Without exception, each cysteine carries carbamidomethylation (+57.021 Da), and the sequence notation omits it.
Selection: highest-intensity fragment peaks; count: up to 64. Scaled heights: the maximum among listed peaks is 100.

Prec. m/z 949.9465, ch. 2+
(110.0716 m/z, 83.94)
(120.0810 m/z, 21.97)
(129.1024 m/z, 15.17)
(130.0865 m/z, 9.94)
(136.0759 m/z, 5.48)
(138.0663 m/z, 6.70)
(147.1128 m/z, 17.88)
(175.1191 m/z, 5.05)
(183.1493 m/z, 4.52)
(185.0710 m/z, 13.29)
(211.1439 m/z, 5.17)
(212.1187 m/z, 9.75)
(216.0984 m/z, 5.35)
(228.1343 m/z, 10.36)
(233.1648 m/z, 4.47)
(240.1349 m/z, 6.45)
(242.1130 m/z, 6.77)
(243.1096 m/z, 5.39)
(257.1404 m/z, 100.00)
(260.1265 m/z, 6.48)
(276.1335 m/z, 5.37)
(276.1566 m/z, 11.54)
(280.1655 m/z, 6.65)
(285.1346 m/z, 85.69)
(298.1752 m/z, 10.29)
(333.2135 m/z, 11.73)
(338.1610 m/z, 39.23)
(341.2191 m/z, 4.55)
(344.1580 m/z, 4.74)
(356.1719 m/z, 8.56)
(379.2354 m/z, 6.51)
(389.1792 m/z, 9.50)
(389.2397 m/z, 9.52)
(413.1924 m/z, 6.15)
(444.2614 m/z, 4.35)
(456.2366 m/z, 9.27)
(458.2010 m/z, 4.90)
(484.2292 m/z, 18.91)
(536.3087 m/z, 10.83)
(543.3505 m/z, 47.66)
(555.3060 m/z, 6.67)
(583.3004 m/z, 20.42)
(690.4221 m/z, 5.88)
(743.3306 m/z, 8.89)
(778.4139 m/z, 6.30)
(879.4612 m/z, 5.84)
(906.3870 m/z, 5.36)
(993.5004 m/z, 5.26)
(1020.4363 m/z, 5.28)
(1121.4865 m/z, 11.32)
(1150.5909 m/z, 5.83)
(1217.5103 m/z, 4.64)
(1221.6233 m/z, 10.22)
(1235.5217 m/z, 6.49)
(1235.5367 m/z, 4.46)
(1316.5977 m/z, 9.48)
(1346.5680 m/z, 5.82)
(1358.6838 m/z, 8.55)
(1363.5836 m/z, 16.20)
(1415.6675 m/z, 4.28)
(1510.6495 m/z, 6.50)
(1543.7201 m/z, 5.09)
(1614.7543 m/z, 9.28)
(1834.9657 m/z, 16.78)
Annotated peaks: H immonium at 110.0716 | F immonium at 120.0810 | y1-H2O at 129.1024 | y1-NH3 at 130.0865 | Y immonium at 136.0759 | y1 at 147.1128 | int(NT) at 216.0984 | int(GAV) at 228.1343 | int(NQ) at 243.1096 | a2 at 257.1404 | int(QF) at 276.1335 | y2 at 276.1566 | b2 at 285.1346 | b3-H2O at 338.1610 | int(TNQ) at 344.1580 | b3 at 356.1719 | y3 at 389.2397 | b4 at 413.1924 | a5 at 456.2366 | int(NTNQ) at 458.2010 | b5 at 484.2292 | y4 at 536.3087 | a6 at 555.3060 | b6 at 583.3004 | b7 at 743.3306 | y6 at 778.4139 | y7 at 879.4612 | b8 at 906.3870 | y8 at 993.5004 | b9 at 1020.4363 | b10 at 1121.4865 | b11-H2O at 1217.5103 | b11 at 1235.5217 | y10 at 1316.5977 | b12-NH3 at 1346.5680 | b12 at 1363.5836 | y11 at 1415.6675 | b13 at 1510.6495 | y13 at 1543.7201 | y14 at 1614.7543
Match: HFAGAVCYNTNQFIEK [99%]
PTMs: only the fixed ones
Theoretical neutral mass: 1897.8781 Da
Mass error: +0.2 ppm
Cleavages seen: 14 of 15
Residues whose order the peaks leave open: H1-F2

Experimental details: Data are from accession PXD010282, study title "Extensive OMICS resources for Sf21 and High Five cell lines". Organisms in this study: Spodoptera frugiperda and Trichoplusia ni. Sample conditions: strain: Sf21; material: cells; extract: tryptic peptides, high pH reversed-phase prefractionated; method: MaxQuant Andromeda peak list, HCD FTMS. Proteins were digested with trypsin. Multiply charged fragments may be listed at their singly charged m/z, since the data were charge-deconvoluted.